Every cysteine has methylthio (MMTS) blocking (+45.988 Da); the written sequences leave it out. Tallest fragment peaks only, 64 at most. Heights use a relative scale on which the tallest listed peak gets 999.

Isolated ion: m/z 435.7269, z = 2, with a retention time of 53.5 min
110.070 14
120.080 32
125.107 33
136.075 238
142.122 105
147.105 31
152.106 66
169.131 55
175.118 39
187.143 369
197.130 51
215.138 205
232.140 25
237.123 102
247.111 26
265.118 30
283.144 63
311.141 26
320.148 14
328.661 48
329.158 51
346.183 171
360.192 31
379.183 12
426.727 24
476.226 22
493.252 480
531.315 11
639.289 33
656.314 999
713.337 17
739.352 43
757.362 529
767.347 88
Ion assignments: 656.314 (y5) | 757.362 (y6) | 493.252 (y4) | 187.143 (a2) | 136.075 (immonium Y) | 215.138 (b2) | 346.183 (y3) | 237.123 (int. TY-CO) | 283.144 (int. YF-CO) | 329.158 (y3-NH3) | 197.130 (b2-H2O) | 328.661 (y5^2+) | 739.352 (y6-H2O) | 175.118 (y1) | 639.289 (y5-NH3) | 120.080 (immonium F) | 360.192 (b3-H2O) | 265.118 (int. TY) | 311.141 (int. YF) | 232.140 (y2) | 476.226 (y4-NH3) | 320.148 (y5-NH3^2+) | 379.183 (y6^2+)
Peptide candidates:
1. LTYFNGR: 99%
Mods: none | Elemental formula: C40H59N11O11 | Calculated monoisotopic mass: 869.4396 Da | Observed mass: 869.439 Da | Residues whose order the peaks leave open: none

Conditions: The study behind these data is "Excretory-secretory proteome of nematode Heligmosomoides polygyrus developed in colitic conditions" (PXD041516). Sample source (organism): Heligmosomoides polygyrus bakeri. Experimental condition: material: excretory-secretory products; time: L4 stage (6 days post infection). The digesting enzyme was trypsin. MS/MS acquired on LTQ Orbitrap Elite.